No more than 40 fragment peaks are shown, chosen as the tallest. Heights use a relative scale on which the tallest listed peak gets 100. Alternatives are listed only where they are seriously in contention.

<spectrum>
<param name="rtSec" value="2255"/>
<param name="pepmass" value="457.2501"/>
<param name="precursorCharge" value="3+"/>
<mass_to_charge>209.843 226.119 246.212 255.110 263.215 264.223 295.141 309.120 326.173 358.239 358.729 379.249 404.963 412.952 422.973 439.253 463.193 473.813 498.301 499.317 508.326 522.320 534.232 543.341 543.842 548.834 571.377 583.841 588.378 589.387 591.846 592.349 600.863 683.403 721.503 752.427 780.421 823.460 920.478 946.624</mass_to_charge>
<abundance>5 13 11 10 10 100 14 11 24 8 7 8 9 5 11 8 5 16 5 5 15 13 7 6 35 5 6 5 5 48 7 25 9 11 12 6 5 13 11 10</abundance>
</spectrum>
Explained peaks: y2 +LK[Label:2H(4)] (264.223); y3 +D (379.249); y5 +PL (589.387); y6 +K[Label:2H(4)] (721.503); y8 +PQ (946.624); y8^2 (473.813); y2-18 (246.212); y5-18 (571.377); y9-98^2 (508.326); y10-98^2 (543.842); y11-98^2 (600.863); internal-PQ (226.119); internal-PLD (326.173); internal-PQK[Label:2H(4)] (358.239); internal-PLDL (439.253); internal-PQK[Label:2H(4)]PLD (683.403)
Candidate peptides: {"ANAS[Phospho]PQK[Label:2H(4)]PLDLK[Label:2H(4)]": "almost certain"}
Modified residues: phosphorylation on S4, a SILAC label on K7 and a SILAC label on K12
Theoretical neutral mass: 1368.7254 Da
Precursor mass error: +2.2 ppm
Matched intensity: 62%
Bonds covered: 5 of 11
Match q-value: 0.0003
Source protein: Nuclear receptor corepressor 2 (NCOR2, Q9Y618)
Protein positions: 953-964

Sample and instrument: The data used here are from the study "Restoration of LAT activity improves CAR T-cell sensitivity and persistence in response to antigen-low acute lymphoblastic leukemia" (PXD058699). Sample source (organism): Homo sapiens. Recorded for this sample: strain: Jurkat (CD22BBz CAR clone) co-incubated with NALM6; material: cells; time: 15 min co-incubation; extract: phosphopeptides (TiO2 and Fe-NTA enrichment); fraction: high pH fraction 6. The proteins underwent trypsin digestion. Mass spectrometer Q Exactive HF-X, fragmentation HCD.